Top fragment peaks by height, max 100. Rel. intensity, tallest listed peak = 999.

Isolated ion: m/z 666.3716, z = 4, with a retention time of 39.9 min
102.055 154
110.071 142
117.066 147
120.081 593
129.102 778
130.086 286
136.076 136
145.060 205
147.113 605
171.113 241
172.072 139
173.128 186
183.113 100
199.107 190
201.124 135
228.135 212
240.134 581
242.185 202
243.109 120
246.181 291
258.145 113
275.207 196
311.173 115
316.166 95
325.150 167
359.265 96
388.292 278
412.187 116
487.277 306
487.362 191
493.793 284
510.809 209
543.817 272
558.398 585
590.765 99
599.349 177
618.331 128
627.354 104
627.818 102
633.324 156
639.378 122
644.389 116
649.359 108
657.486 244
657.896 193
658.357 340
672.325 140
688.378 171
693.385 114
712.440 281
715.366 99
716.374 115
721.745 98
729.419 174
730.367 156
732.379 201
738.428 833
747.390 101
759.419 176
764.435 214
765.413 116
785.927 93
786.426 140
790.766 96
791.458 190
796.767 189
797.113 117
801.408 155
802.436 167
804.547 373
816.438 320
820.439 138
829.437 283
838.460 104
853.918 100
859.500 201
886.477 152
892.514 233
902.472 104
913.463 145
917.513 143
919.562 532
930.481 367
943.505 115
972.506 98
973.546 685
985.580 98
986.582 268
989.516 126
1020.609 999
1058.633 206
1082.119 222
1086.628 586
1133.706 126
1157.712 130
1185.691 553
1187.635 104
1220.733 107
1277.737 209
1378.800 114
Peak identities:
  147.113 y1
  275.207 y2
  388.292 y3
  487.362 y4
  558.398 y5
  804.547 y7
  919.562 y8
  1020.609 y9
  510.809 y9(2+)
  1133.706 y10
  1220.733 y11
  1277.737 y12
  639.378 y12(2+)
  1378.800 y13
  738.428 y14(2+)
  1082.119 y20(2+)
  721.745 y20(3+)
  764.435 y22(3+)
  802.436 y23(3+)
  145.060 b2
  258.145 b3
  989.516 b10
  1187.635 b12
  129.102 y1-H2O
  130.086 y1-NH3
  729.419 y14-H2O(2+)
  240.134 b3-H2O
  412.187 b5-NH3
  972.506 b10-NH3
  117.066 a2
  243.109 internal NGA
  120.081 imm. F
Peptide call: GSLNGASFRVPTPTGSLTDFVAVLKK
Assignment confidence: near certain, 99%
Molecular formula: C120H196N32O36 | Error: +3.1 ppm | Intensity explained: 43% | Cleavages seen: 18 of 25
Probably co-isolated: SRLLEIFNLVK, 2+, precursor 666.41. Ions: y2 246.181, y3 359.265, b5 599.349, b6 712.440, b7 859.500, b8 973.546, b9 1086.628

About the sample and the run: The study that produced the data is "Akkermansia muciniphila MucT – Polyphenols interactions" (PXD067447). The specimen is from Akkermansia muciniphila ATCC BAA-835. Conditions of this sample: strain: MucT (ATCC BAA-835); material: cells; medium: basal medium; treatment: vehicle control; time: 21 h. The protein sample was treated with trypsin for digestion. Data were collected with HCD fragmentation on Orbitrap Exploris 480.